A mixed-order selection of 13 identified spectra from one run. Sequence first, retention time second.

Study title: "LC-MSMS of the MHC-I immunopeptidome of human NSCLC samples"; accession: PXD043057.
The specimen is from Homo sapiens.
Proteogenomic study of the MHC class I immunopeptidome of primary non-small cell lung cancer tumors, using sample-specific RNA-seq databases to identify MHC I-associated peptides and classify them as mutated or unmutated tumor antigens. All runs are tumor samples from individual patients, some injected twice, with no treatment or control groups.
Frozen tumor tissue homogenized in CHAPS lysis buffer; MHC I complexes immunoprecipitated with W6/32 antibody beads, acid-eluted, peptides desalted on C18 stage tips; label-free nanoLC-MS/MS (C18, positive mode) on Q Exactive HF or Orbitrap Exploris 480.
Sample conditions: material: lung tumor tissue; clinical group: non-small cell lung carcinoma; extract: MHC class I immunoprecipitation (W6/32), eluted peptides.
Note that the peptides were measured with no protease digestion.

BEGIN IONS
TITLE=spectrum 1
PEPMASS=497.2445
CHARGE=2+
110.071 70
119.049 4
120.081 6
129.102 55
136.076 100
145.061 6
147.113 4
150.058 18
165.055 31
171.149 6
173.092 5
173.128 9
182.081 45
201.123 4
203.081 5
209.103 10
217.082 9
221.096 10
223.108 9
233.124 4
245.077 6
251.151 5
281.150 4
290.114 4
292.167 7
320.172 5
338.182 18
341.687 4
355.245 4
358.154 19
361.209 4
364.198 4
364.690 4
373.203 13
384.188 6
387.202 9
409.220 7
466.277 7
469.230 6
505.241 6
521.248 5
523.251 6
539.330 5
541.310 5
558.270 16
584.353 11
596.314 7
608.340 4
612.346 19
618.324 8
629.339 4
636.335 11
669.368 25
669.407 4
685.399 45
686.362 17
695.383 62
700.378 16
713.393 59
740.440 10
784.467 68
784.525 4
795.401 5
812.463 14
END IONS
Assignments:
y1	150.06
y2	221.10
y3	358.15
y5	558.27
y6	686.36
b2	145.06
b5	523.25
b6	636.34
b7^2+	387.20
b3-H2O	290.11
b5-H2O	505.24
b6-H2O	618.32
a6	608.34
internal SIH-H2O	320.17
internal SIH	338.18
internal SIHA	409.22
internal KSIH	466.28
imm H	110.07
imm Y	136.08
Sequence: GSYKSIHAM
Match confidence: confident
Apparently also in the isolation window: VVREGATVY (2+, m/z 497.27): y1 182.08, y2 281.15, b3 355.25, b5 541.31, b6 612.35, b7 713.39, y7 795.40, b8 812.46
tR = 26.4 min

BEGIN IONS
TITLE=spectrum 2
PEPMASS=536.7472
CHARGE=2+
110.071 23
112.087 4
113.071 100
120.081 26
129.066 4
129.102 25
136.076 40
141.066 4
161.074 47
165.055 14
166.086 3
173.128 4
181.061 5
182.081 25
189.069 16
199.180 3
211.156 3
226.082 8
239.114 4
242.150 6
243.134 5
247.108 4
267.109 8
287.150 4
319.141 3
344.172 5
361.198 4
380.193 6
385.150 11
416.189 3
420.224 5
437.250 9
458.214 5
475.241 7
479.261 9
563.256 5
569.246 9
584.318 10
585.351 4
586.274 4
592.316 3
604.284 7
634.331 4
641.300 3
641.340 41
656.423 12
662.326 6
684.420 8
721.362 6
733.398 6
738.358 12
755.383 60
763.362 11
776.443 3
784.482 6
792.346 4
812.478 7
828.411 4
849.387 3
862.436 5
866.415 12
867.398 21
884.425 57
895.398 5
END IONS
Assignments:
y1	182.08
y3	437.25
y4	584.32
y5	641.34
y6	755.38
y7	884.43
b2	189.07
b7	792.35
y3-NH3	420.22
y6-NH3	738.36
y7-H2O	866.42
y7-NH3	867.40
a2	161.07
internal NGF	319.14
internal GFR	361.20
internal NGFR	475.24
imm R-NH3	112.09
imm F	120.08
imm Y	136.08
Sequence: GMENGFRVY
Match confidence: confident
tR = 48.5 min

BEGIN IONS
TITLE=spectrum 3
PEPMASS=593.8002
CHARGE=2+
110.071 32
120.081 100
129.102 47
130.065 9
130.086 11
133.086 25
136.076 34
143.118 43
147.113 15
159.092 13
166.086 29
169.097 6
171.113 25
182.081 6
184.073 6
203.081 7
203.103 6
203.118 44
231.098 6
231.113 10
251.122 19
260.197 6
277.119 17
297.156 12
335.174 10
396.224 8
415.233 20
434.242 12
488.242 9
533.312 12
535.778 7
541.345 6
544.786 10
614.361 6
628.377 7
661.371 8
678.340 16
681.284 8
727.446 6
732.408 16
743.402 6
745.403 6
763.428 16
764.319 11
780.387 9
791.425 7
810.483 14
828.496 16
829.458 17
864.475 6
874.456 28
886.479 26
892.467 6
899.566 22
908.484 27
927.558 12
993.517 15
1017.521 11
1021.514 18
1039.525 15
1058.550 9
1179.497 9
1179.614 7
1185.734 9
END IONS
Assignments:
y1	166.09
y6	780.39
y7	908.48
y8	1039.53
b5	678.34
b6	791.43
b7	892.47
b8	1021.51
y2-H2O	277.12
b7-H2O	874.46
a2	251.12
a6	763.43
a7	864.48
a8	993.52
imm F	120.08
Sequence: FMKRDLTEF
Match confidence: confident
tR = 46.3 min

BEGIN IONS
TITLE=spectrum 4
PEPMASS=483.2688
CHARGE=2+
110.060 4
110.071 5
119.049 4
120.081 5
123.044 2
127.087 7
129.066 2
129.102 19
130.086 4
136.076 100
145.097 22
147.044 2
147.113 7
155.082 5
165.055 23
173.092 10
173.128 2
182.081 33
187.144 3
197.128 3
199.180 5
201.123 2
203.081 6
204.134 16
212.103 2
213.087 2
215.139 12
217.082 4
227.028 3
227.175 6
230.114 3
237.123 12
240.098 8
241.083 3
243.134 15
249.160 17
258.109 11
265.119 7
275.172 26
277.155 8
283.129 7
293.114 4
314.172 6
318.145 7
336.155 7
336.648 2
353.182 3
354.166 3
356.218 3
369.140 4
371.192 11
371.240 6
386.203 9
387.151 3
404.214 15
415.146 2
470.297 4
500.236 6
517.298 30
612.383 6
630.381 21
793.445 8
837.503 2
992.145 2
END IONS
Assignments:
y1	147.11
y2	204.13
y3	275.17
y4	404.21
y5	517.30
y6	630.38
y7	793.45
b2	173.09
b3	336.16
y1-H2O	129.10
y1-NH3	130.09
y4-H2O	386.20
b2-H2O	155.08
b3-H2O	318.15
a2	145.10
internal AG	129.07
internal IL-CO	199.18
internal LE-CO	215.14
internal IL	227.18
internal TY-CO	237.12
internal EAG-H2O	240.10
internal LE	243.13
internal YI-CO	249.16
internal EAG	258.11
internal TY	265.12
internal YI	277.16
internal LEA	314.17
internal ILE	356.22
internal LEAG	371.19
imm Y	136.08
Sequence: ATYILEAGK
Match confidence: confident
tR = 38.3 min

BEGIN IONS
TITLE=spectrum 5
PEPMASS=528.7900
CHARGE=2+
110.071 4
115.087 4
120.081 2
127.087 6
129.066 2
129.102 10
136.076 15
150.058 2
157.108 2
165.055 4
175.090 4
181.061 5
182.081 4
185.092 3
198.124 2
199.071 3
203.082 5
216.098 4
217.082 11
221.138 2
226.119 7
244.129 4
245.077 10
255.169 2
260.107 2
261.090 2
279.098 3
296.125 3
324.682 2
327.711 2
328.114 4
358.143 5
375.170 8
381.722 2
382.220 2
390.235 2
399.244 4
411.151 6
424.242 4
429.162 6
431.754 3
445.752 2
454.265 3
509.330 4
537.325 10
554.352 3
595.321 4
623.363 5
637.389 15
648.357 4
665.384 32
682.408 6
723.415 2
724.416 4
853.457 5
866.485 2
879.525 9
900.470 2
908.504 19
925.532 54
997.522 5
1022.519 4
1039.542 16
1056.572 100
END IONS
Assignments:
y1	150.06
y3	375.17
y7	900.47
b4	554.35
b5	682.41
b6^2+	390.24
b7^2+	454.27
y2-H2O	260.11
y2-NH3	261.09
y3-NH3	358.14
b3-NH3	424.24
b4-NH3	537.33
b5-NH3	665.38
b6-NH3^2+	381.72
b7-NH3^2+	445.75
precursor	1056.57
Sequence: RQRIQPQM
Match confidence: confident
tR = 23.5 min

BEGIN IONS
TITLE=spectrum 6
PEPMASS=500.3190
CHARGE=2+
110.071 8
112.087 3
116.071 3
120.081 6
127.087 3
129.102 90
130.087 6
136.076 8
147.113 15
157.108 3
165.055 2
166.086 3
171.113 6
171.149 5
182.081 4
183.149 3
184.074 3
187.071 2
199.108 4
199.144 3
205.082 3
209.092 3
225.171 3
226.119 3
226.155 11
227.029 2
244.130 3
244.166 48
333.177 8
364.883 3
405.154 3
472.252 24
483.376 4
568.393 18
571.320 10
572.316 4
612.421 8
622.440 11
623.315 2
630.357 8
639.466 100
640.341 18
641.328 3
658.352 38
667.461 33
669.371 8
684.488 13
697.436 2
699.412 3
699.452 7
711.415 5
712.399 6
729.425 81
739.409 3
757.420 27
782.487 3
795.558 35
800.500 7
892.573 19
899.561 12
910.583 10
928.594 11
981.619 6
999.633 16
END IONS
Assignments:
y2	205.08
y3	333.18
b5	568.39
b6	667.46
b7	795.56
b8	910.58
y2-H2O	187.07
b8-H2O	892.57
a6	639.47
precursor	999.63
imm R-NH3	112.09
Sequence: RLKLGVKDA
Match confidence: confident
tR = 26.8 min

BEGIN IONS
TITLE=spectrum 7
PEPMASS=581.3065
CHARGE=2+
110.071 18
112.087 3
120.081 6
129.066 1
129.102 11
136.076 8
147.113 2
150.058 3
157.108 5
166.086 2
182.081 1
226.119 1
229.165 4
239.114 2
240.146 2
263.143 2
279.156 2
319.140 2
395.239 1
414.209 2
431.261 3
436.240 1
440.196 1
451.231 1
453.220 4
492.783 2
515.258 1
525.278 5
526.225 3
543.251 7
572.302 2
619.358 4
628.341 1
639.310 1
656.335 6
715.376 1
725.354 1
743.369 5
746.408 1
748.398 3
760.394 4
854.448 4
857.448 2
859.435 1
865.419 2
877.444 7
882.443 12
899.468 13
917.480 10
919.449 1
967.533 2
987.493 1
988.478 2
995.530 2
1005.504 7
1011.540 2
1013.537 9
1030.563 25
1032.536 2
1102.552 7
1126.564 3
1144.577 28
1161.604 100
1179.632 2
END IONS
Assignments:
y1	150.06
y2	263.14
y5	619.36
y6	748.40
y7	877.44
y8	1005.50
b3	414.21
b4	543.25
b5	656.34
b6	743.37
b7	899.47
y7-H2O	859.44
y8-H2O	987.49
y8-NH3	988.48
b4-NH3	526.23
b5-NH3	639.31
b6-H2O	725.35
b7-NH3	882.44
b8-NH3	995.53
a4	515.26
a5	628.34
a6	715.38
precursor-H2O^2+	572.30
precursor	1161.60
imm R-NH3	112.09
Sequence: RQEEISRLM
Match confidence: confident
tR = 40.2 min

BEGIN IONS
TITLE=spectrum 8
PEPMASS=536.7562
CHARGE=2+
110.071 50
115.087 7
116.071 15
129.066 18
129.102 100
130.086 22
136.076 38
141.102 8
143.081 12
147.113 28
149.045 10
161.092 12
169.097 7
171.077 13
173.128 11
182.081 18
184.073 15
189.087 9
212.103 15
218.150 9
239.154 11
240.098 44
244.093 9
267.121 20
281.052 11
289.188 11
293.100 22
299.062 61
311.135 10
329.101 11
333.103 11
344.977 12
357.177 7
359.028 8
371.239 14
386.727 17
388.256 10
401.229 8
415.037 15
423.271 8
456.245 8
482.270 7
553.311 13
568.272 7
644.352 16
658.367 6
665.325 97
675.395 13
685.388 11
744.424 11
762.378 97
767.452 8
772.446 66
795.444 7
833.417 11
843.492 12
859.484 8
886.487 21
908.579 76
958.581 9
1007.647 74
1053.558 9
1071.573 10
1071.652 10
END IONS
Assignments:
y1	182.08
y4	568.27
y5	665.33
y6	762.38
y7	833.42
b2	240.10
b3	311.14
a2	212.10
imm Y	136.08
Sequence: (-17.03)-QQAPPRETY
Match confidence: confident
tR = 24.5 min

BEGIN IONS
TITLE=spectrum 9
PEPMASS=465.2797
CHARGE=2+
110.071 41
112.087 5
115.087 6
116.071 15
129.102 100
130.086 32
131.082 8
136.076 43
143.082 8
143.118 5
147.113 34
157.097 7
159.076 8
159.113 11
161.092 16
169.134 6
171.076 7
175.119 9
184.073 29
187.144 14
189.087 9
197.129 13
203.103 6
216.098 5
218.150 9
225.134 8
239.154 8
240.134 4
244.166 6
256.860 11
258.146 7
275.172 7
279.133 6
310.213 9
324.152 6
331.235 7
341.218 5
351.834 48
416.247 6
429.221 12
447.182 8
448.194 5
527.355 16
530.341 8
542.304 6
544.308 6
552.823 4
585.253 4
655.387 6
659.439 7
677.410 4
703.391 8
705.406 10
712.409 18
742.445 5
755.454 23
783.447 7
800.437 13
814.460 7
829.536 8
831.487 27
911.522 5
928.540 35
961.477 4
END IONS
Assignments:
y1	147.11
y2	218.15
y3	275.17
b2	159.08
b4	429.22
b5	542.30
b6	655.39
b7	712.41
b8	783.45
y1-H2O	129.10
y1-NH3	130.09
y3-NH3	258.15
a2	131.08
a8	755.45
imm R-NH3	112.09
Sequence: ASNRIIGAK
Match confidence: confident
tR = 18.3 min

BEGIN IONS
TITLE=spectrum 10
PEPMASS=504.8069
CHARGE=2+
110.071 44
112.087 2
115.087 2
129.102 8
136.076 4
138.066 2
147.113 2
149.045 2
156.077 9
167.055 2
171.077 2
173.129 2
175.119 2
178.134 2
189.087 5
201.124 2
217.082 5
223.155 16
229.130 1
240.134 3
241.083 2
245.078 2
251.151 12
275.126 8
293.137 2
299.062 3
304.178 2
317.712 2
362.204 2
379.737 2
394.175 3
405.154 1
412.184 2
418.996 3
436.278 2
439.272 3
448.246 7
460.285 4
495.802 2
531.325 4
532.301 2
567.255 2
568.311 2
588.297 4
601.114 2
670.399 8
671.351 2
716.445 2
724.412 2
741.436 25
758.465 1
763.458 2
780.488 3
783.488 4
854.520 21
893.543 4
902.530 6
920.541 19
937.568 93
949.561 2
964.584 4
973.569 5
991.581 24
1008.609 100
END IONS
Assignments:
y4	460.29
y5	531.33
y7	758.47
y7^2+	379.74
y8^2+	436.28
b2	251.15
b7	763.46
y2-NH3	229.13
y6-NH3	670.40
y7-NH3	741.44
y8-NH3	854.52
b3-H2O	304.18
b5-NH3	532.30
b8-NH3	902.53
a2	223.16
precursor-H2O^2+	495.80
precursor	1008.61
imm H	110.07
imm R-NH3	112.09
Sequence: HLARALTRA
Match confidence: confident
tR = 19.0 min

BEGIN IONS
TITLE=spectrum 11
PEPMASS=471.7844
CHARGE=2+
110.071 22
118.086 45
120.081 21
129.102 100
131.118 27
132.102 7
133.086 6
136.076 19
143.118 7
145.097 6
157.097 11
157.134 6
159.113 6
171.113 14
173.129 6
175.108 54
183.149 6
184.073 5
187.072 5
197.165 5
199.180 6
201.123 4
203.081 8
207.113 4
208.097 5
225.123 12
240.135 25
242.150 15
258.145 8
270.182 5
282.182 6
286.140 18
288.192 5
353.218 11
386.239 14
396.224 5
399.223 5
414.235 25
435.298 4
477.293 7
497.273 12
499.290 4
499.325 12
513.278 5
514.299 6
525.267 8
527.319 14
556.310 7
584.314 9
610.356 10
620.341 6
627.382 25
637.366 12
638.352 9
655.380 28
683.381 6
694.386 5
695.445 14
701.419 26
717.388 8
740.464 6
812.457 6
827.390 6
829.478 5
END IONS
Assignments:
y1	118.09
y2	175.11
y3	288.19
y7	701.42
y8	829.48
b2	242.15
b4	499.29
b5	556.31
b6	655.38
y2-H2O	157.10
y3-H2O	270.18
y8-NH3	812.46
b2-NH3	225.12
b3-NH3	353.22
b6-H2O	637.37
b6-NH3	638.35
a6	627.38
internal EGV	286.14
internal EGVI	399.22
internal KEGV	414.24
Sequence: LQKEGVIGV
Match confidence: confident
tR = 39.5 min

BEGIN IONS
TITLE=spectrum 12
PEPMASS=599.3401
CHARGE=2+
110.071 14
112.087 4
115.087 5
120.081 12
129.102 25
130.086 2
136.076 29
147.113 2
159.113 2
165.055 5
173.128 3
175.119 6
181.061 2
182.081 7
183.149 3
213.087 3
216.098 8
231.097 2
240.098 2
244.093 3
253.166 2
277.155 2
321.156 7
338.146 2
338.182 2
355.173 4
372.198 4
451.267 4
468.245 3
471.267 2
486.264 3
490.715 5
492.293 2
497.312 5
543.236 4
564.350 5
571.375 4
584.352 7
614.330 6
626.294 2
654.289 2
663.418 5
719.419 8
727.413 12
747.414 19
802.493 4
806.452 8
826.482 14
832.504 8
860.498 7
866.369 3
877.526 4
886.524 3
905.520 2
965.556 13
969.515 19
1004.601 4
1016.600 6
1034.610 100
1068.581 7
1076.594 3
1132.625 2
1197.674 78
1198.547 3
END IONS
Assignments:
y1	182.08
y2	338.18
y3	451.27
y4	614.33
y5	727.41
y6	826.48
b2	216.10
b3	372.20
b4	471.27
b5	584.35
b6	747.41
b7	860.50
b8	1016.60
y2-NH3	321.16
y7-NH3	965.56
b3-NH3	355.17
a6	719.42
a7	832.50
precursor	1197.67
imm R-NH3	112.09
imm Y	136.08
Sequence: SQRVLYIRY
Match confidence: confident
tR = 46.1 min

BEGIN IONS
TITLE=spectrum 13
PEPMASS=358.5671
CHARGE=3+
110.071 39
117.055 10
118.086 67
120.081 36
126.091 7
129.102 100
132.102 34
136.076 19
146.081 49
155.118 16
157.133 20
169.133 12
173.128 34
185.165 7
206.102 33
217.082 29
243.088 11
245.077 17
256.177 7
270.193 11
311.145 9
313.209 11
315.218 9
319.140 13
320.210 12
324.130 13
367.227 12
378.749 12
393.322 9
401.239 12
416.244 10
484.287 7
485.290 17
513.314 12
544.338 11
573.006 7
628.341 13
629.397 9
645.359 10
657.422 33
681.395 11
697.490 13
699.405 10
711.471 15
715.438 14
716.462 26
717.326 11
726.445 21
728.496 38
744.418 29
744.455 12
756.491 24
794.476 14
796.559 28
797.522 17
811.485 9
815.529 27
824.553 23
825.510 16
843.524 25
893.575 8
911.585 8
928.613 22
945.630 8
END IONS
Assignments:
y1	118.09
b3	416.24
b4	544.34
b5	657.42
b6	756.49
b6^2+	378.75
b7	843.52
b5-H2O^2+	320.21
b7-H2O	825.51
a6	728.50
a7	815.53
Sequence: RMKKLVSIV
Match confidence: confident
tR = 40.2 min